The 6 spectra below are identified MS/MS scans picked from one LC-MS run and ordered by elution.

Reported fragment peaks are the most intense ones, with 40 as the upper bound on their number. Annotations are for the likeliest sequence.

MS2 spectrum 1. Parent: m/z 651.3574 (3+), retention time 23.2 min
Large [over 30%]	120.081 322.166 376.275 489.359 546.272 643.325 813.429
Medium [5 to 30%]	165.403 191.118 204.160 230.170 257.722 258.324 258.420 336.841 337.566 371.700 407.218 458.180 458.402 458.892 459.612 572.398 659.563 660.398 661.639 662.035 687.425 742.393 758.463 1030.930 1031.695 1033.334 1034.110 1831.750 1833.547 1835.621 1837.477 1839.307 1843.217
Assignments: y(1) +K[TMT6plex] (376.28) | y(2) +L (489.36) | b(3) +[TMT6plex]-SND (546.27) | b(4) +P (643.33) | b(5) +V (742.39) | b(6) +A (813.43) | y(3)-CH4SO (572.40) | y(4)-CH4SO (687.43) | y(5)-CH4SO (758.46) | imm. F (120.08) | intact tag (230.17)
Best match: [TMT6plex]-SNDPVAVAFADM[Oxidation]LK[TMT6plex]
Chance of being right: 0.90
Modified residues: a TMT 6/10/11-plex tag on the N-terminus, oxidation on M12 and a TMT 6/10/11-plex tag on K14 | Elemental formula: C81[13C]8H144N18[15N]2O26S | From protein: Tropomodulin-3 (Tmod3, Q9JHJ0) | Species: Mus musculus | Observed mass: 1951.050 Da

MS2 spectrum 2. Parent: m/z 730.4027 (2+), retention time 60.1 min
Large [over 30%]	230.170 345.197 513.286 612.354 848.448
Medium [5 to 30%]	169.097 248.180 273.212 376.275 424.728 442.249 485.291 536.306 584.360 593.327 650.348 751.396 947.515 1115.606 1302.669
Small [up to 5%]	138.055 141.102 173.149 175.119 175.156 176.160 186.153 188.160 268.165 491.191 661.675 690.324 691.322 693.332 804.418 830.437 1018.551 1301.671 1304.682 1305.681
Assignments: y(1) +K[TMT6plex] (376.28) | y(2) +C[Carbamidomethyl] (536.31) | y(3) +G (593.33) | y(4) +G (650.35) | y(5) +T (751.40) | y(6) +P (848.45) | y(6)(2+) (424.73) | y(7) +V (947.52) | y(8) +A (1018.55) | y(9) +P (1115.61) | b(1) +[TMT6plex]-D (345.20) | b(2) +P (442.25) | b(3) +A (513.29) | b(4) +V (612.35) | y(6)-H2O (830.44) | a(3) (485.29) | a(4) (584.36) | internal PA-CO (141.10) | internal PA (169.10) | internal PAV (268.17) | intact tag (230.17)
Best match: [TMT6plex]-DPAVPTGGC[Carbamidomethyl]K[TMT6plex]
Chance of being right: 0.99
Modified residues: a TMT 6/10/11-plex tag on the N-terminus, carbamidomethylation on C9 and a TMT 6/10/11-plex tag on K10 | Elemental formula: C57[13C]8H108N14[15N]2O19S | From protein: Aldehyde dehydrogenase family 16 member A1 (Aldh16a1, Q571I9) | Species: Mus musculus | Observed mass: 1458.791 Da

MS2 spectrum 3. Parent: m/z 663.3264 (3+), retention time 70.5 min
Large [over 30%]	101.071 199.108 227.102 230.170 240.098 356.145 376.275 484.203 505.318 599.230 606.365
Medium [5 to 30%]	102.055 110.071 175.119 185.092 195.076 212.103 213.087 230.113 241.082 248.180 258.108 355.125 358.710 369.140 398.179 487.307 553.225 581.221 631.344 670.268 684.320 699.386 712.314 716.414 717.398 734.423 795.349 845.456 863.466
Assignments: y(1) +K[TMT6plex] (376.28) | y(2) +E (505.32) | y(3) +T (606.37) | y(4) +Q (734.42) | y(5) +E (863.47) | b(2) +[Acetyl]-AA (185.09) | y(2)-H2O (487.31) | y(4)-H2O (716.41) | y(4)-NH3 (717.40) | y(4)-H2O(2+) (358.71) | y(5)-H2O (845.46) | internal PEE (356.15) | internal PEEQ (484.20) | internal PEEQD (599.23) | internal PEEQDL (712.31) | imm. Q (101.07) | imm. E (102.06) | intact tag (230.17)
Best match: [Acetyl]-AAPEEQDLTQEQTEK[TMT6plex]
Chance of being right: 0.90
Modified residues: acetylation on the N-terminus and a TMT 6/10/11-plex tag on K15 | Elemental formula: C80[13C]4H135N20[15N]O34 | From protein: FAS-associated factor 2 (Faf2, Q3TDN2) | Species: Mus musculus | Observed mass: 1986.957 Da

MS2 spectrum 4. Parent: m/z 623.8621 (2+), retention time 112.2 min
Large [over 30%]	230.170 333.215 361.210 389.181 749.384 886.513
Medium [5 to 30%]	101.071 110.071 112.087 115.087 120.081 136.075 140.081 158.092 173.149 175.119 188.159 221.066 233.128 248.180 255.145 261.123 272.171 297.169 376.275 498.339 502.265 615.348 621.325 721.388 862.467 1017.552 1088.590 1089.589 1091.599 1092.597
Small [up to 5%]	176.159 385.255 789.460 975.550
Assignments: y(1) +R (175.12) | y(2) +P (272.17) | y(3) +L (385.26) | y(4) +I (498.34) | y(6) +YQ (789.46) | y(7) +P (886.51) | b(1) +[TMT6plex]-M (361.21) | b(3) +PY (621.33) | b(4) +Q (749.38) | b(5) +I (862.47) | b(6) +L (975.55) | y(1)-NH3 (158.09) | y(2)-NH3 (255.15) | a(1) (333.22) | a(4) (721.39) | precursor-NH3(2+) (615.35) | internal PY-CO (233.13) | internal PY (261.12) | internal PYQ (389.18) | internal PYQI (502.27) | imm. Q (101.07) | imm. R-NH3 (112.09) | imm. Y (136.08) | intact tag (230.17)
Best match: [TMT6plex]-MPYQILPR
Chance of being right: 0.99
Modified residues: a TMT 6/10/11-plex tag on the N-terminus | Elemental formula: C55[13C]4H96N13[15N]O13S | From protein: Integrin alpha-5 (Itga5, P11688) | Species: Mus musculus | Observed mass: 1245.710 Da

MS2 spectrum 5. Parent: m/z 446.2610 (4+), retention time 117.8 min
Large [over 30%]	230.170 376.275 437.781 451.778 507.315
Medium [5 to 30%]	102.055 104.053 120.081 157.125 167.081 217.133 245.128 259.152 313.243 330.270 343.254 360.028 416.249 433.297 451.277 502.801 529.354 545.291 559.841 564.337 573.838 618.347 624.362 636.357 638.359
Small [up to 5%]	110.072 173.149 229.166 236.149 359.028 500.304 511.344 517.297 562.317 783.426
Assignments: y(1) +K[TMT6plex] (376.28) | y(2) +M (507.32) | y(3) +E (636.36) | y(4) +F (783.43) | b(1) +[TMT6plex]-W (416.25) | b(2) +E (545.29) | b(3)(2+) +K[TMT6plex] (451.78) | b(4)(2+) +P (500.30) | b(5)(2+) +F (573.84) | b(6)(2+) +E (638.36) | y(3)-H2O (618.35) | a(2) (517.30) | internal PF-CO (217.13) | internal PF (245.13) | imm. E (102.06) | imm. M (104.05) | imm. F (120.08) | intact tag (230.17)
Best match: [TMT6plex]-WEK[TMT6plex]PFEMK[TMT6plex]
Chance of being right: 0.99
Modified residues: a TMT 6/10/11-plex tag on the N-terminus, a TMT 6/10/11-plex tag on K3 and a TMT 6/10/11-plex tag on K8 | Elemental formula: C76[13C]12H135N14[15N]3O19S | From protein: Alpha-1-antiproteinase (SERPINA1, P34955) | Species: Bos taurus | Observed mass: 1781.015 Da

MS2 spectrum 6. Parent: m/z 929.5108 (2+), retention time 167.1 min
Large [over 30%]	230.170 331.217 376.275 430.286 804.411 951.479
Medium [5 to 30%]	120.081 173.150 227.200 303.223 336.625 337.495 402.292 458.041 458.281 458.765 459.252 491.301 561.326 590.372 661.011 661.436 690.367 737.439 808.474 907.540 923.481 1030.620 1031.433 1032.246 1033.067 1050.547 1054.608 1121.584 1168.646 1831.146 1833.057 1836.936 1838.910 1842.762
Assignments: y(1) +K[TMT6plex] (376.28) | y(2) +D (491.30) | y(3) +V (590.37) | y(4) +F (737.44) | y(5) +A (808.47) | y(6) +V (907.54) | y(7) +F (1054.61) | y(8) +N (1168.65) | b(1) +[TMT6plex]-T (331.22) | b(2) +V (430.29) | b(3) +M (561.33) | b(4) +E (690.37) | b(5) +N (804.41) | b(6) +F (951.48) | b(7) +V (1050.55) | b(8) +A (1121.58) | a(1) (303.22) | a(2) (402.29) | a(6) (923.48) | imm. F (120.08) | intact tag (230.17)
Best match: [TMT6plex]-TVMENFVAFVDK[TMT6plex]
Chance of being right: 0.99
Modified residues: a TMT 6/10/11-plex tag on the N-terminus and a TMT 6/10/11-plex tag on K12 | Elemental formula: C80[13C]8H138N16[15N]2O23S | From protein: Albumin (ALB, P02769) | Species: Bos taurus | Observed mass: 1857.007 Da

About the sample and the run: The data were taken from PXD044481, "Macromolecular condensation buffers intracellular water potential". The sample was sourced from Mus musculus. Recorded for this sample: material: primary lung fibroblasts; tmt channels: control, hypoosmotic, hyperosmotic, low temperature, high temperature (duplicates) mixed in one run. Cleaved with trypsin. How were the spectra acquired? On Q Exactive, using HCD.